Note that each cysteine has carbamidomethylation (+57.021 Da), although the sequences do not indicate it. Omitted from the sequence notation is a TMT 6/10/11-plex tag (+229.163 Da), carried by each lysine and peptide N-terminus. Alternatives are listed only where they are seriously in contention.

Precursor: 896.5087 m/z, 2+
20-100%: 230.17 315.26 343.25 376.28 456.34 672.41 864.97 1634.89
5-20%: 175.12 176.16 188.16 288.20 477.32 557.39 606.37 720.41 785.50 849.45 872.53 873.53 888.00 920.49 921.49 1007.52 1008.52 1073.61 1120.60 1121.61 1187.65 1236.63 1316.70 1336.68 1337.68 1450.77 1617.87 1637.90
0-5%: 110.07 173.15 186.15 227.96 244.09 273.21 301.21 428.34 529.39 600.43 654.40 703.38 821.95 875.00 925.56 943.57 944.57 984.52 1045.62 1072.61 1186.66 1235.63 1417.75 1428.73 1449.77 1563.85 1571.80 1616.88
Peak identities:
tag ion: 230.17
b4+: 672.41
b1+: 343.25
a1+: 315.26
y1+: 376.28
b2+: 456.34
y2+: 477.32
y7+ iso1: 1008.52
y7+: 1007.52
b5+: 785.50
y4+: 720.41
y8+: 1120.60
b6+ iso1: 873.53
y3+: 606.37
b6+: 872.53
y5+: 849.45
y6+ iso1: 921.49
y6+: 920.49
b3+: 557.39
y10+: 1336.68
b8+: 1072.61
a2+: 428.34
y11+: 1449.77
y9+: 1235.63
b4-H2O+: 654.40
b9+: 1186.66
b7+: 943.57
y4-NH3+: 703.38
a3+: 529.39
b7-H2O+: 925.56
int. EN: 244.09
Match: LLTDISAENETK
Probability: 0.99
Monoisotopic mass: 1791.0031 Da
Error: -0.2 ppm
Matched intensity: 67%
Cleavages seen: 11 of 11
Order taken from the database: none

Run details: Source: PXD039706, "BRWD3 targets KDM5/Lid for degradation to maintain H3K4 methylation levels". The analysed material came from Drosophila melanogaster. Sample conditions: material: embryos; time: 18-24 h after egg laying; extract: anti-HA immunoprecipitation; mixed conditions: BRWD3-HA IP and Oregon-R control IP, 3 replicates each. The protease here was trypsin. MS2 spectra: HCD, acquired on Orbitrap Fusion.